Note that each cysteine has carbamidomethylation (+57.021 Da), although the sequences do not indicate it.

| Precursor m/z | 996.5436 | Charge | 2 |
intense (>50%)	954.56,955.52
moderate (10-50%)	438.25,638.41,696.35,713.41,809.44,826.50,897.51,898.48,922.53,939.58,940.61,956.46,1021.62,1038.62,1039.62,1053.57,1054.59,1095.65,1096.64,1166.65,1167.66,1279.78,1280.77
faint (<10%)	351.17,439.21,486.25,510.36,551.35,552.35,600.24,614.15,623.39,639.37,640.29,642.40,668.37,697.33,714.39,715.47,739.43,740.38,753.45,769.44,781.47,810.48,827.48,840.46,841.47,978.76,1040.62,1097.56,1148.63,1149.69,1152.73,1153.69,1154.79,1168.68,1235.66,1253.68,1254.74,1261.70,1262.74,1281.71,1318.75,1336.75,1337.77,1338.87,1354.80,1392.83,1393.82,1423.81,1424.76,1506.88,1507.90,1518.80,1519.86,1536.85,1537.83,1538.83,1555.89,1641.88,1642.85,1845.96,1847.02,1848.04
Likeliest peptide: AVWENIIIVGGTTSISGFK (0.99)
Molecular formula: C92H146N22O27
From protein: Actin-like protein ARP9 (ARP9, Q05123)
Location: 328-346
Taxon: Saccharomyces cerevisiae
Observed mass: 1991.073 Da
Residues whose order the peaks leave open: A1-E4, G17-K19
Peak assignments: 351.17 -> y_3+ | 438.25 -> y_4+ | 439.21 -> y_4+ M+1 | 486.25 -> b_4+ | 551.35 -> y_5+ | 552.35 -> y_5+ M+1 | 600.24 -> b_5+ | 638.41 -> y_6+ | 639.37 -> y_6+ M+1 | 696.35 -> b_6-NH3+ | 697.33 -> b_6-NH3+ M+1 | 713.41 -> b_6+ | 714.39 -> b_6+ M+1 | 739.43 -> y_7+ | 740.38 -> y_7+ M+1 | 809.44 -> b_7-NH3+ | 810.48 -> b_7-NH3+ M+1 | 826.50 -> b_7+ | 827.48 -> b_7+ M+1 | 840.46 -> y_8+ | 841.47 -> y_8+ M+1 | 897.51 -> y_9+ | 898.48 -> y_9+ M+1 | 922.53 -> b_8-NH3+ | 939.58 -> b_8+ | 940.61 -> b_8+ M+1 | 954.56 -> y_10+ | 955.52 -> y_10+ M+1 | 1021.62 -> b_9-NH3+ | 1038.62 -> b_9+ | 1039.62 -> b_9+ M+1 | 1053.57 -> y_11+ | 1054.59 -> y_11+ M+1 | 1095.65 -> b_10+ | 1096.64 -> b_10+ M+1 | 1148.63 -> y_12-H2O+ | 1152.73 -> b_11+ | 1153.69 -> b_11+ M+1 | 1166.65 -> y_12+ | 1167.66 -> y_12+ M+1 | 1253.68 -> b_12+ | 1254.74 -> b_12+ M+1 | 1279.78 -> y_13+ | 1280.77 -> y_13+ M+1 | 1336.75 -> b_13-H2O+ | 1354.80 -> b_13+ | 1392.83 -> y_14+ | 1393.82 -> y_14+ M+1 | 1423.81 -> b_14-H2O+ | 1536.85 -> b_15-H2O+ | 1537.83 -> b_15-NH3+ | 1538.83 -> b_15-NH3+ M+1 | 1641.88 -> b_16+ | 1642.85 -> b_16+ M+1

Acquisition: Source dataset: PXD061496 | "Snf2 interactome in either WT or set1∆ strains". The sample derives from Saccharomyces cerevisiae. The sample: material: Snf2-GFP affinity purification; extract: GFP nanobody pull-down, in-gel trypsin digest. Cleaved with trypsin. Measured on Orbitrap Fusion. Low-resolution MS/MS; allow 0.5 m/z on fragment masses.